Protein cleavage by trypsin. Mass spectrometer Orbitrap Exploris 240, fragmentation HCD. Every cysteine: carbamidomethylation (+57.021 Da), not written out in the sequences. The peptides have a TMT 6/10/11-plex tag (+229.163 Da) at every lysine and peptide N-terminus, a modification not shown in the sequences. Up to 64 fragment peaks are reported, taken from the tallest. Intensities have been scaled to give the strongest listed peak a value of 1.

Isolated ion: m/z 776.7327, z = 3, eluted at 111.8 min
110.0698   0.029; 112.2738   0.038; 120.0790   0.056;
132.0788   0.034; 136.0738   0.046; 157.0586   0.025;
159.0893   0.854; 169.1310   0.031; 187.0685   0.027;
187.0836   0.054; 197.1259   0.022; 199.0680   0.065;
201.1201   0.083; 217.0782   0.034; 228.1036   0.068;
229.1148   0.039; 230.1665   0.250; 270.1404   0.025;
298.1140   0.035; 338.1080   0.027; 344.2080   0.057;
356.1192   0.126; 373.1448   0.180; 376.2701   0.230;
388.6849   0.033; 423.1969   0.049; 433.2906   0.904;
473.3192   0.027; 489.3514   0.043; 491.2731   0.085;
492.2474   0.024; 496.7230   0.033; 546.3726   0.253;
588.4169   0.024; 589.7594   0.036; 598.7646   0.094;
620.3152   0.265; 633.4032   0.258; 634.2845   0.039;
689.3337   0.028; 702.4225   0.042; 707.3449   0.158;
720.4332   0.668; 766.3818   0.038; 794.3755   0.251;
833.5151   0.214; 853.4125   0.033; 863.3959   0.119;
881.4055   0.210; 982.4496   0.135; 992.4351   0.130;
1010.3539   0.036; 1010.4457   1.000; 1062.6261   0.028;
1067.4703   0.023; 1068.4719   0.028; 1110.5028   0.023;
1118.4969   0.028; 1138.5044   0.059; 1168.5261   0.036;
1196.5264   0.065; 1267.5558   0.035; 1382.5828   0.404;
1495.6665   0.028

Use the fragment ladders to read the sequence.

For precursor m/z 776.7327 and charge 3+: neutral mass 2327.176 Da.

For the y series, read from the C-terminus and start from water plus a proton (19.018):
y1 376.2701: +357.2523 = K(+229.16)
y2 433.2906: +57.0205 = G
y3 546.3726: +113.0820 = L/I
y4 633.4032: +87.0306 = S
y5 720.4332: +87.0300 = S
y6 833.5151: +113.0819 = L/I
Remainder from the last y ion to MH+: 1494.67 = an unresolved gap

b-ion series, N-terminus onward, starting at 1.007 (a proton):
b1 344.2080: +343.2007 = N with the terminal +229.16
b2 491.2731: +147.0651 = F
b3 620.3152: +129.0421 = E
b4 707.3449: +87.0297 = S
b5 794.3755: +87.0306 = S
b6 881.4055: +87.0300 = S
b7 1010.4457: +129.0402 = E
b8 1196.5264: +186.0807 = W
b9 1267.5558: +71.0294 = A
b10 1382.5828: +115.0270 = D
b11 1495.6665: +113.0837 = L/I

The assignment is NFESSSEWADLISSLGK, and calculation gives its mass as 2327.205 Da. The steps do not tell L from I, so the letters chosen there are not shown by the ladders.

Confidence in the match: secure
Identified fragments: 120.0790: imm. F; 159.0893: imm. W; 187.0685: internal-AD; 199.0680: internal-ES-H2O; 201.1201: internal-IS; 217.0782: internal-ES; 229.1148: internal-DL; 230.1665: whole tag; 344.2080: b1; 373.1448: internal-WAD; 376.2701: y1; 433.2906: y2; 491.2731: b2; 546.3726: y3; 620.3152: b3; 633.4032: y4; 689.3337: b4-H2O; 702.4225: y5-H2O; 707.3449: b4; 720.4332: y5; 766.3818: a5; 794.3755: b5; 833.5151: y6; 853.4125: a6; 863.3959: b6-H2O; 881.4055: b6; 982.4496: a7; 992.4351: b7-H2O; 1010.4457: b7; 1168.5261: a8; 1196.5264: b8; 1267.5558: b9; 1382.5828: b10; 1495.6665: b11